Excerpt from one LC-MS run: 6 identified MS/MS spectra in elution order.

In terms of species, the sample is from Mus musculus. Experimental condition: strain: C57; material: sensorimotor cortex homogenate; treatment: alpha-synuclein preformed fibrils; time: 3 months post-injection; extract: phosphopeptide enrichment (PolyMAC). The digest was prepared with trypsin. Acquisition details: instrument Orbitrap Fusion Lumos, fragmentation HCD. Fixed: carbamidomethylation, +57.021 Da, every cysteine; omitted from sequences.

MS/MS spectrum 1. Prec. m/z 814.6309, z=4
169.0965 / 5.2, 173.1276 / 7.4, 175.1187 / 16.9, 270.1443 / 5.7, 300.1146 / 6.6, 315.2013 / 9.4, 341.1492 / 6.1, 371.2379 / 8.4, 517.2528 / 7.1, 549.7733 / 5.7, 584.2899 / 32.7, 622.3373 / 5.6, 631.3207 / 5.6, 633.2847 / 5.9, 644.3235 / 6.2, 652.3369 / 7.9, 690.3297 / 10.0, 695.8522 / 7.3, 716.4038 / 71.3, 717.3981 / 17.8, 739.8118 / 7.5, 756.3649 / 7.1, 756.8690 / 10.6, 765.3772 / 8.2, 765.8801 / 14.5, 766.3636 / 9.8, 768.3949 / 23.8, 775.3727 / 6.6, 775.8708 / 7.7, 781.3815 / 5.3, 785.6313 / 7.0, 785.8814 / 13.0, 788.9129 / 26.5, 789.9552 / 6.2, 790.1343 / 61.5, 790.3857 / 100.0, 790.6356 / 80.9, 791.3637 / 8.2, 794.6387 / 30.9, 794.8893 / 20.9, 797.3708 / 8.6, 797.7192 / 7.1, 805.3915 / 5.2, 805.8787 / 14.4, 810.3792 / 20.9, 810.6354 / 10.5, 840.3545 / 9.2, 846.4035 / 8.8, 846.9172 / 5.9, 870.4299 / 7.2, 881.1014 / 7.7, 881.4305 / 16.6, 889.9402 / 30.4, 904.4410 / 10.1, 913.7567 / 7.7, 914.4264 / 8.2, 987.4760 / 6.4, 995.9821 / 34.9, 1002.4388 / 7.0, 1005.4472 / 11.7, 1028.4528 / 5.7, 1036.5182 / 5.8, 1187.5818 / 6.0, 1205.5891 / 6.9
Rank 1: SLCRPGPSSRS[+79.9663]PDSDSVSPGPQRPPPSSQR
ID confidence: 0.85
Alternatives: other - 0.15
Mods: phosphorylation on S11; Elemental formula: C129H212N45O50PS; Matched intensity: 56%; Observed mass: 3254.494 Da
Annotation:
173.1276,a2+
175.1187,y1+
517.2528,b4+
549.7733,b10++
584.2899,b11-H3PO4++
633.2847,b11++
652.3369,y12++
690.3297,b13-H3PO4++
695.8522,y13++
768.3949,b7+
788.9129,y15++
790.1343,prec-H3PO4++++
790.3857,prec-H3PO4++++ iso1
790.6356,prec-H3PO4++++ iso2
791.3637,b15-H3PO4++
810.3792,prec-NH3++++
810.6354,prec-NH3++++ iso1
840.3545,b15++
881.4305,y17-NH3++
889.9402,y17++
913.7567,y26+++
987.4760,y19-NH3++
995.9821,y19++

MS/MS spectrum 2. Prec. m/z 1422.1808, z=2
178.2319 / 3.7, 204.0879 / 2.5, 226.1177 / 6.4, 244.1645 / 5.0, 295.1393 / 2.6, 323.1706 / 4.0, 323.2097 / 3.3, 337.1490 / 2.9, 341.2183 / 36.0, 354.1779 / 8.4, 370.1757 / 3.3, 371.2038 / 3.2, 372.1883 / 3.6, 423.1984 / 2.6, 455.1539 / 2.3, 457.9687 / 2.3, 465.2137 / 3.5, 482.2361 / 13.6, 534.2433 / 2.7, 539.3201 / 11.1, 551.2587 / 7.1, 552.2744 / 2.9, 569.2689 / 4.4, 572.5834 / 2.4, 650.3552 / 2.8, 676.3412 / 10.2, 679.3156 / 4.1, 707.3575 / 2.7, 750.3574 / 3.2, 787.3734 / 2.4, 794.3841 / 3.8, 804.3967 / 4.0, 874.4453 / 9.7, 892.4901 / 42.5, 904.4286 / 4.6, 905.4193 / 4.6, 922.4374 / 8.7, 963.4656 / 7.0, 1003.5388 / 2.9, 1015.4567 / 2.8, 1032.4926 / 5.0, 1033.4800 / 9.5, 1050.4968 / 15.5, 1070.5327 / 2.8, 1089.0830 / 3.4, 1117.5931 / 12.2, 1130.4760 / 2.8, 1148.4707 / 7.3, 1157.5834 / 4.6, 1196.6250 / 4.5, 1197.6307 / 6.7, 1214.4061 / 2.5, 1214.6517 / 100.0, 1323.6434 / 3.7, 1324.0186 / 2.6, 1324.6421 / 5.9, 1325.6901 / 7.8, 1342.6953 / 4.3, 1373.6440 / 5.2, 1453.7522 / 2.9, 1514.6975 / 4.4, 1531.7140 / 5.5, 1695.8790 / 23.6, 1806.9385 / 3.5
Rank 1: GSGVAQS[+79.9663]PQQQPQQQPPQPQQPTPPK
ID confidence: 0.90
Mods: phosphorylation on S7; Elemental formula: C118H188N37O43P; Matched intensity: 72%; Observed mass: 2842.347 Da
Annotation:
226.1177,int PQ
244.1645,y2+
323.1706,int QPP
323.2097,y3-H2O+
341.2183,y3+
354.1779,b5-H2O+
372.1883,b5+
482.2361,b6-H2O+
539.3201,y5+
552.2744,int PQQPT
569.2689,b7-H3PO4+
650.3552,y6-NH3+
676.3412,int PQQQPP
794.3841,b9-H3PO4+
892.4901,y8+
922.4374,b10-H3PO4+
1050.4968,b11-H3PO4+
1117.5931,y10+
1130.4760,b11-H2O+
1148.4707,b11+
1196.6250,y11-H2O+
1197.6307,y11-NH3+
1214.6517,y11+
1325.6901,y12-NH3+
1342.6953,y12+
1453.7522,y13-NH3+
1531.7140,b15-H3PO4+
1695.8790,y15+
1806.9385,y16-NH3+

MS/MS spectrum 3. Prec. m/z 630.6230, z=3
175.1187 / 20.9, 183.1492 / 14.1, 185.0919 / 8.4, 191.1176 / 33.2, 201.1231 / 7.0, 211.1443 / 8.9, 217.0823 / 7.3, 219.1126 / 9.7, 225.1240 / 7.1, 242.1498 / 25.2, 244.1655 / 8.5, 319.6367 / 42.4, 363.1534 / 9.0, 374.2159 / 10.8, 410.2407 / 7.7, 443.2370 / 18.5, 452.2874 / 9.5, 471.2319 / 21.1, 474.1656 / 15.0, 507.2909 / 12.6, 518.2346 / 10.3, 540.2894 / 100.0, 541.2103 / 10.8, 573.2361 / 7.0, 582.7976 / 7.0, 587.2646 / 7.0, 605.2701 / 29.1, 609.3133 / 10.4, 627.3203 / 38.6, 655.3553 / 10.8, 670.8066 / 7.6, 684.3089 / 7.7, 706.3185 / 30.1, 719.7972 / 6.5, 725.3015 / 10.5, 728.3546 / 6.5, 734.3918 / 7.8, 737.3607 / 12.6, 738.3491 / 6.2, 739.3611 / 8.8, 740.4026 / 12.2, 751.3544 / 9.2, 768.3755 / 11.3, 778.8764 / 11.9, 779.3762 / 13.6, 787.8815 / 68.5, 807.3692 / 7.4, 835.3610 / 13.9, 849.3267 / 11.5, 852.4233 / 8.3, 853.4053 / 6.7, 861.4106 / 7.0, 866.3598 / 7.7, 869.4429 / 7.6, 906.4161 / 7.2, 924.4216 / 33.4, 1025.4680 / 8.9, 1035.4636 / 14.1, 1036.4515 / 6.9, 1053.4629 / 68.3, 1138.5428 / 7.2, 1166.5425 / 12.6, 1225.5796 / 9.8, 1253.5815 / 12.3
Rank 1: LQPLPSCEVCTPPS[+79.9663]PK
ID confidence: 0.90
Mods: phosphorylation on S14; Elemental formula: C78H129N20O28PS2; Matched intensity: 22%; Observed mass: 1888.847 Da
Annotation:
225.1240,b2-NH3+
242.1498,b2+
244.1655,y2+
410.2407,y4-H3PO4+
452.2874,b4+
474.1656,int PSCE
507.2909,y5-H3PO4+
573.2361,int PSCEV
587.2646,y5-H2O+
605.2701,y5+
670.8066,y12-H3PO4++
706.3185,y6+
719.7972,y12++
768.3755,y7-H3PO4+
779.3762,b7-NH3+
849.3267,y7-NH3+
1166.5425,b10-H2O+

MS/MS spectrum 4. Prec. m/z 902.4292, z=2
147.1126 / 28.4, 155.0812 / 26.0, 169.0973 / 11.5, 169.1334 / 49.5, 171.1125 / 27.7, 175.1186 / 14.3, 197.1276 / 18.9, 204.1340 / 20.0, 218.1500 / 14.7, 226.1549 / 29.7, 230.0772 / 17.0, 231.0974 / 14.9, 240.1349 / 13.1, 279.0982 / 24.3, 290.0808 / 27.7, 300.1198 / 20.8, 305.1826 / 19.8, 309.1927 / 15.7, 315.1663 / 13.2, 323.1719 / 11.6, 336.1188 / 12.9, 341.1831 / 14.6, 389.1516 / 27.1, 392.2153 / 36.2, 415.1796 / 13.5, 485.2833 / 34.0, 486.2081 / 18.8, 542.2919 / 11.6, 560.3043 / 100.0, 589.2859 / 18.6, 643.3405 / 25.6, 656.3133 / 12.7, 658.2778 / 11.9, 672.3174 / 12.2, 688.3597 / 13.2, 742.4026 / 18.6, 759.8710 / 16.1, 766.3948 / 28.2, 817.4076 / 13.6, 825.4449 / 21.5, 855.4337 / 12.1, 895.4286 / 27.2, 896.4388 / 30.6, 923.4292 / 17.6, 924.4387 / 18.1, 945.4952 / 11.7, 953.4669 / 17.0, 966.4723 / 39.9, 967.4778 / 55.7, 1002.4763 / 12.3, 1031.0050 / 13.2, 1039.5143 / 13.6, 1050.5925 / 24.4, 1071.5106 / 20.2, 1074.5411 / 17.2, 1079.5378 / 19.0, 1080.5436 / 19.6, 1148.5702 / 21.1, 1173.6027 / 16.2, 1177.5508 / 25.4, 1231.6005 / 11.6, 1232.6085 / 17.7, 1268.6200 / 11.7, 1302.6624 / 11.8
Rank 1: DGLSEEVEKEVGQAEGK
ID confidence: 0.90
Mods: none; Elemental formula: C74H122N20O32; Matched intensity: 13%; Observed mass: 1802.844 Da
Annotation:
147.1126,y1+
204.1340,y2+
315.1663,y3-H2O+
589.2859,y6+
688.3597,y7+
759.8710,y14++
817.4076,y8+
945.4952,y9+
1074.5411,y10+
1173.6027,y11+
1302.6624,y12+

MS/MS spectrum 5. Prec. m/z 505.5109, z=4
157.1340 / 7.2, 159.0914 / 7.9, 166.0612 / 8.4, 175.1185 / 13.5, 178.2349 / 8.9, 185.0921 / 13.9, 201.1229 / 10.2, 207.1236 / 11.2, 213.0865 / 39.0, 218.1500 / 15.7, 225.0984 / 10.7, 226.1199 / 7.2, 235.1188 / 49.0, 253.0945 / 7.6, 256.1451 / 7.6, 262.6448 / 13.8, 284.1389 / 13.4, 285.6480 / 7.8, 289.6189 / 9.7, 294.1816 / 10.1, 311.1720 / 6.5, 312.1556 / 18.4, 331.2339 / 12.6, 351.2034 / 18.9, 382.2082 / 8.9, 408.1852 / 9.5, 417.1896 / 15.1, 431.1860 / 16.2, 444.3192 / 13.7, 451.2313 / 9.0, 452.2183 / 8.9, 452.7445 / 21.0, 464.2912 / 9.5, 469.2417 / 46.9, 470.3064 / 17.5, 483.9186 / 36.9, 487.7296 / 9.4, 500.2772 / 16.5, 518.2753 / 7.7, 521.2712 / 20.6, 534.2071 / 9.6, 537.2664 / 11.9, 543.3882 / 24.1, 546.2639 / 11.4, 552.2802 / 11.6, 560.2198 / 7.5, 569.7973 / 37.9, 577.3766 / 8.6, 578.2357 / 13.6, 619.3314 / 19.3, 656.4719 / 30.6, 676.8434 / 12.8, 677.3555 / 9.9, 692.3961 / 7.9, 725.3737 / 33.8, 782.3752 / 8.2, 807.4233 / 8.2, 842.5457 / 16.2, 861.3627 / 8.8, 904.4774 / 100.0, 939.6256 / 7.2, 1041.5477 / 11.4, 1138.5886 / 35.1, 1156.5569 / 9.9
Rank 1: DKGPATPDVPHPDDLIGFK
ID confidence: 0.99
Mods: none; Elemental formula: C91H139N23O29; Matched intensity: 60%; Observed mass: 2018.014 Da
Annotation:
185.0921,int PD-CO
207.1236,int PH-CO
213.0865,int PD
226.1199,b2-H2O+
235.1188,int PH
285.6480,b6++
294.1816,y2+
312.1556,int PDV
351.2034,y3+
451.2313,b5-H2O+
452.2183,b5-NH3+
452.7445,y8++
464.2912,y4+
469.2417,b5+
483.9186,y13+++
521.2712,y9++
546.2639,int PDVPH
552.2802,b6-H2O+
569.7973,y10++
577.3766,y5+
619.3314,y11++
676.8434,y12++
692.3961,y6+
725.3737,y13++
782.3752,b8+
807.4233,y7+
904.4774,y8+
1041.5477,y9+
1138.5886,y10+
Another precursor seems to contribute: DHSHTPWIVIIAK, 3+, precursor 506.28. Ions: y2+ 218.1500, b2+ 253.0945, y3+ 331.2339, y4+ 444.3192, y5+ 543.3882, b5+ 578.2357, y6+ 656.4719, y7+ 842.5457, b7+ 861.3627

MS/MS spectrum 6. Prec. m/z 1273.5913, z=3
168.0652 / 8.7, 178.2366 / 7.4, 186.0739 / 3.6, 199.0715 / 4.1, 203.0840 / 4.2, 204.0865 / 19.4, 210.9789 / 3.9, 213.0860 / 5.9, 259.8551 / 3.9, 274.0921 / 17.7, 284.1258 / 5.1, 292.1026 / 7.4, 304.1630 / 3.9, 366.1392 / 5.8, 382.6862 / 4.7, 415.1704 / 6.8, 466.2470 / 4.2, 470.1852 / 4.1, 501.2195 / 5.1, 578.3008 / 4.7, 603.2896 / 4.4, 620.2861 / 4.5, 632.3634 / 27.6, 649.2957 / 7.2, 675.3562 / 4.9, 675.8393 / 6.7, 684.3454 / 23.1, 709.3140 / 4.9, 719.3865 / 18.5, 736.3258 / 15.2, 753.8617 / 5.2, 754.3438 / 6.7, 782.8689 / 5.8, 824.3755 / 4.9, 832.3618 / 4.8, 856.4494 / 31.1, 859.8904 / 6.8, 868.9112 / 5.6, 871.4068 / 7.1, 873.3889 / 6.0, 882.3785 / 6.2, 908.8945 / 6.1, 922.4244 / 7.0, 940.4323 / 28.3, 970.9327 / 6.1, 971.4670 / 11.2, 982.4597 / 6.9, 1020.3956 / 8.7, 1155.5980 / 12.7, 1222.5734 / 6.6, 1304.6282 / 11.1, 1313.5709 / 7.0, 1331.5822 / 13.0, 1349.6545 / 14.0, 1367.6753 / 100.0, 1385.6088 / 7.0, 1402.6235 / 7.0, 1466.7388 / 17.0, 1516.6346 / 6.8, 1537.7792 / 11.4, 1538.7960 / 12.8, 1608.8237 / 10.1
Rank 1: ELCSGPARS[+79.9663]PPVAMETASTGMAAVPDALDHSPSSTLK
ID confidence: 0.85
Alternatives: other - 0.15
Mods: phosphorylation on S9; Elemental formula: C156H257N44O59PS3; Matched intensity: 67%; Observed mass: 3817.752 Da
Annotation:
203.0840,int AM
213.0860,int PD
284.1258,int PDA
578.3008,y11++
632.3634,y6+
649.2957,int PDALDH
675.8393,y13-NH3++
684.3454,y13++
719.3865,y7+
782.8689,b15-H3PO4++
856.4494,y8+
868.9112,b17-H3PO4++
871.4068,b8+
873.3889,b16-H2O++
882.3785,b16++
908.8945,b17-H2O++
940.4323,b9-H3PO4+
971.4670,y9+
1020.3956,b9-H2O+
1155.5980,y11+
1304.6282,b13-H3PO4+
1313.5709,b12-H2O+
1331.5822,b12+
1349.6545,y13-H2O+
1367.6753,y13+
1385.6088,b13-NH3+
1402.6235,b13+
1466.7388,y14+
1516.6346,b14-NH3+
1537.7792,y15+
1608.8237,y16+